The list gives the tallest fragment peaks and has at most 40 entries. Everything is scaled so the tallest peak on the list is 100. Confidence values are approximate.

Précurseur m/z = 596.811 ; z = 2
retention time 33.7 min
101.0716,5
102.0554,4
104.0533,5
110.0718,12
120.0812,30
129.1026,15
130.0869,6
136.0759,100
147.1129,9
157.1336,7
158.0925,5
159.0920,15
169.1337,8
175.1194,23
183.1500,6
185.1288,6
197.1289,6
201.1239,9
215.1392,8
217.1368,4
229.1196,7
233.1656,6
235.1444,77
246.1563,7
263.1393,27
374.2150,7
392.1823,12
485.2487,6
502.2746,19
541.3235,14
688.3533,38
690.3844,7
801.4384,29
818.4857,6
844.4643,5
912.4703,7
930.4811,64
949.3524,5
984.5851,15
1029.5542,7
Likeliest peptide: YVELWQQAR
Certainty: very strong
Alternatives: n/a
Chemical formula: C55H81N15O15
Explained intensity: 72%
Bond coverage: 8 of 8
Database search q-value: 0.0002
Precursor neutral mass: 1191.607 Da
Fragment assignments: y(1)+ = 175.12, y(2)+ = 246.16, y(3)+ = 374.22, y(4)+ = 502.27, y(5)+ = 688.35, y(6)+ = 801.44, y(7)+ = 930.48, y(8)+ = 1029.55, b(2)+ = 263.14, b(3)+ = 392.18, y(1)-NH3+ = 158.09, y(4)-NH3+ = 485.25, y(7)-H2O+ = 912.47, a(2)+ = 235.14, int(VE-CO) = 201.12, int(VE) = 229.12, imm(Q) = 101.07, imm(E) = 102.06, imm(Y) = 136.08, imm(W) = 159.09

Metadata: The digest was prepared with trypsin. Run on Q Exactive.